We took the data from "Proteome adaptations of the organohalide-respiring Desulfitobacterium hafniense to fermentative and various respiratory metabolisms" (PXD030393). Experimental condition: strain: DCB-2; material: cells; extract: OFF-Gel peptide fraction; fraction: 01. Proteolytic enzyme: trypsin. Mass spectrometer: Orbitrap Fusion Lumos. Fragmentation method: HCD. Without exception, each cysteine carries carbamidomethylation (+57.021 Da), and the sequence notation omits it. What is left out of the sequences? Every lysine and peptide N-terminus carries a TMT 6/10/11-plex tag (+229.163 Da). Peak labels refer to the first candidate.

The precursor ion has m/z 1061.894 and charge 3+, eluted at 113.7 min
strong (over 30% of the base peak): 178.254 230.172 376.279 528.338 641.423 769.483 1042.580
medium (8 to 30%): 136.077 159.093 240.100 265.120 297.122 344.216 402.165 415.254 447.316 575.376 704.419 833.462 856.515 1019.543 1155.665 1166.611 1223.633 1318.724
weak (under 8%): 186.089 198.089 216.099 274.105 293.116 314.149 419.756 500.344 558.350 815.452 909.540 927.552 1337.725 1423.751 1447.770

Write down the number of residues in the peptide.
A total of 24 residues.

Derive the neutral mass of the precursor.
M = (m/z − 1.00728) × 3 = 3182.660 Da.

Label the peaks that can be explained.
{"376.279": "y1", "447.316": "y2", "575.376": "y3", "704.419": "y4", "833.462": "y5", "1019.543": "y6", "1166.611": "y7", "1223.633": "y8", "1423.751": "y10", "344.216": "b1", "415.254": "b2", "528.338": "b3", "641.423": "b4", "769.483": "b5", "856.515": "b6", "927.552": "b7", "1042.580": "b8", "1155.665": "b9", "1318.724": "b10", "1447.770": "b11", "558.350": "y3-NH3", "815.452": "y5-H2O", "909.540": "b7-H2O", "500.344": "a3", "186.089": "QG internal", "198.089": "QS-H2O internal", "216.099": "QS internal", "265.120": "YE-CO internal", "274.105": "SAD internal", "293.116": "YE internal", "314.149": "QGQ internal", "402.165": "QSAD internal", "136.077": "immonium Y", "159.093": "immonium W", "230.172": "tag ion"}

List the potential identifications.
- NALIQSADIYEQGQSLGFWEEQAK: firm, 99%

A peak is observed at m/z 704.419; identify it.
The signal at m/z 704.419 corresponds to y4, namely the last 4 residues (EQAK), charge 1+.

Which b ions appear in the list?
b1, b2, b3, b4, b5, b6, b7, b8, b9, b10 and b11.